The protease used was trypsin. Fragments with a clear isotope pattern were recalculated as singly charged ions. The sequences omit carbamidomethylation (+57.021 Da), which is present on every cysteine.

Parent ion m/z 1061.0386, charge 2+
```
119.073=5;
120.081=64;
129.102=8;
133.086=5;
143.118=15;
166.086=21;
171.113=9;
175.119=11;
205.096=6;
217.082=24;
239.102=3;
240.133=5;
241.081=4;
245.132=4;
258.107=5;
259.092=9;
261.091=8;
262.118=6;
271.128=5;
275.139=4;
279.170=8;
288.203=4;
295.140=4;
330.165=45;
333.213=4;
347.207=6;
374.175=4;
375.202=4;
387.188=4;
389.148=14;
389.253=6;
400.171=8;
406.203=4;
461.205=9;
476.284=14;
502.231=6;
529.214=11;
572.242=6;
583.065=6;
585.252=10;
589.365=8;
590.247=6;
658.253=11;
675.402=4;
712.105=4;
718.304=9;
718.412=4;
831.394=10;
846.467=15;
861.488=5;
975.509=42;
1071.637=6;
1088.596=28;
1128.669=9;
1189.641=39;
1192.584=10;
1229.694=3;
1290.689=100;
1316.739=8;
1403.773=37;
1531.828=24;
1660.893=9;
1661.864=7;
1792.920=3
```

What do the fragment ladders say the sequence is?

From precursor m/z 1061.0386 and charge 2+, the neutral mass comes to 2120.063 Da.

Stepping through the y ions from the C-terminus, beginning from water plus a proton (19.018):
y1 175.119: +156.101 = R
y2 288.203: +113.084 = L/I
y3 389.253: +101.050 = T
y4 476.284: +87.031 = S
y5 589.365: +113.081 = L/I
y6 718.412: +129.047 = E
y7 846.467: +128.055 = Q
y8 975.509: +129.042 = E
y9 1088.596: +113.087 = L/I
y10 1189.641: +101.045 = T
y11 1290.689: +101.048 = T
y12 1403.773: +113.084 = L/I
y13 1531.828: +128.055 = Q
End of the y ladder to MH+: 589.24 = a gap (residues unknown)

b ions in order from the N-terminus, measured from a proton (1.007):
b2 217.082: +216.075 = possibly D + T, or E + S
b3 330.165: +113.083 = L/I
b4 461.205: +131.040 = M
b5 590.247: +129.042 = E
b6 718.304: +128.057 = Q
b7 831.394: +113.090 = L/I

From these steps alone: [216.075 Da]LMEQLTTLEQELSTLR. Mass does not tell L from I, so L stands for either.

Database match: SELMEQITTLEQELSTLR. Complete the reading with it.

SE weighs 216.075, for the gap of 216.075.
Total: 2120.067 Da calculated, 2120.063 Da from the precursor.

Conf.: 99%
Identified fragments:
175.119: y1
288.203: y2
389.253: y3
476.284: y4
589.365: y5
718.412: y6
846.467: y7
975.509: y8
1088.596: y9
1189.641: y10
1290.689: y11
1403.773: y12
1531.828: y13
1660.893: y14
217.082: b2
330.165: b3
461.205: b4
590.247: b5
718.304: b6
831.394: b7
572.242: b5-H2O
245.132: LM internal
258.107: EQ internal
261.091: ME internal
374.175: ELM internal
389.148: MEQ internal
502.231: LMEQ internal